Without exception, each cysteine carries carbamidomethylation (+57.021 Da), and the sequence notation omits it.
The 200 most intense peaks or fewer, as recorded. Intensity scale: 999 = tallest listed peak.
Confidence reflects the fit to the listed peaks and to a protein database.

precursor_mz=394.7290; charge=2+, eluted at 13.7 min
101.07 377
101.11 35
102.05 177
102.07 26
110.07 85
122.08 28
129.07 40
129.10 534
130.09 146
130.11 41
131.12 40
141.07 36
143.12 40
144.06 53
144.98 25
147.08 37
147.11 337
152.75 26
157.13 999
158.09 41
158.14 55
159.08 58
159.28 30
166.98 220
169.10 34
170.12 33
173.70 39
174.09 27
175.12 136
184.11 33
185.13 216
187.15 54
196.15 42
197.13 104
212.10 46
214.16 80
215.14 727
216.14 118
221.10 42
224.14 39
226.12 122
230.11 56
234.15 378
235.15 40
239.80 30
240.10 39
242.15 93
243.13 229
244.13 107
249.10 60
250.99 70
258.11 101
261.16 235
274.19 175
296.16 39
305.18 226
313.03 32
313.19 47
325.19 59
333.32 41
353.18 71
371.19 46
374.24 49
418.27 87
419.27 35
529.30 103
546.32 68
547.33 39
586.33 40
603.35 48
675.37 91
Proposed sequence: LEQLASK (0.99)
Modified residues: none | Calculated mass: 787.4440 Da | Precursor mass error: -0.7 ppm | Share of listed intensity explained: 49% | Backbone bonds with an ion: 6 of 6 | Measured neutral mass: 787.443 Da
Annotation: a(2) (215.14), y(1)-18 (129.10), y(2) (234.15), immonium Q (101.07), y(1) (147.11), b(2) (243.13), y(3) (305.18), immonium E (102.05), y(1)-17 (130.09), y(2)-18 (216.14), y(5)-17 (529.30), y(6) (675.37), y(4) (418.27), b(3)-18 (353.18), y(5) (546.32), int. QLA (313.19), b(3) (371.19), y(1)-18 M+1 (130.11), y(2) M+1 (235.15), y(5) M+1 (547.33), immonium K (101.11), y(4) M+1 (419.27), immonium Q M+1 (102.07)

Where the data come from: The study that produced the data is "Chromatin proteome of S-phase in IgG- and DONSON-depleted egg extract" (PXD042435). The sample originates from Xenopus laevis. Recorded for this sample: material: egg extract replicating chromatin; fraction: band 03. The digest was prepared with trypsin. Data were collected on Orbitrap Fusion Lumos.